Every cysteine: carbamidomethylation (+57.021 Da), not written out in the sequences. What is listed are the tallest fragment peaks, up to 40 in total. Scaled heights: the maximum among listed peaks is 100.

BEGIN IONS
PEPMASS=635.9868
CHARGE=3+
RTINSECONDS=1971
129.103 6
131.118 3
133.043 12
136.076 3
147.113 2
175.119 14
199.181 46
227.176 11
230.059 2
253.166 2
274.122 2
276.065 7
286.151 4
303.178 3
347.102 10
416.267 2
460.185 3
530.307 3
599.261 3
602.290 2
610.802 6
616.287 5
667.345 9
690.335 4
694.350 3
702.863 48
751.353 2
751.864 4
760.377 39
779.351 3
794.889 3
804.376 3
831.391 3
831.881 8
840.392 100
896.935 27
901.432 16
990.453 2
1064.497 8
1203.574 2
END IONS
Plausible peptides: {"ILCDALRYPNCNIQR": 0.99}
Modifications: only the fixed ones | Chemical formula: C80H132N26O24S2 | Calculated monoisotopic mass: 1904.9349 Da | Share of listed intensity explained: 93% | Measured neutral mass: 1904.939 Da | Residues whose order the peaks leave open: none
Peak labels:
- imm C(cam), 133.043
- imm Y, 136.076
- y1, 175.119
- a2, 199.181
- b2, 227.176
- internal LC, 274.122
- internal CD, 276.065
- y2-NH3, 286.151
- y2, 303.178
- internal CDA, 347.102
- y3, 416.267
- internal LCDA, 460.185
- y4, 530.307
- internal PNCNI, 599.261
- y9-NH3(2+), 602.290
- y9(2+), 610.802
- y10(2+), 667.345
- y5, 690.335
- y11-NH3(2+), 694.350
- y11(2+), 702.863
- y12-NH3(2+), 751.864
- y12(2+), 760.377
- y6, 804.376
- y13-H2O(2+), 831.391
- y13-NH3(2+), 831.881
- y13(2+), 840.392
- y14(2+), 896.935
- y7, 901.432
- y8, 1064.497
- y9-NH3, 1203.574

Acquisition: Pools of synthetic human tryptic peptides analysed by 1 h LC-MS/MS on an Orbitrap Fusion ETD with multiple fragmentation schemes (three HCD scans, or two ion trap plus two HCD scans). Sample conditions: run type: standard. Ion dissociation was performed by HCD. Sample: chemically synthesised peptides.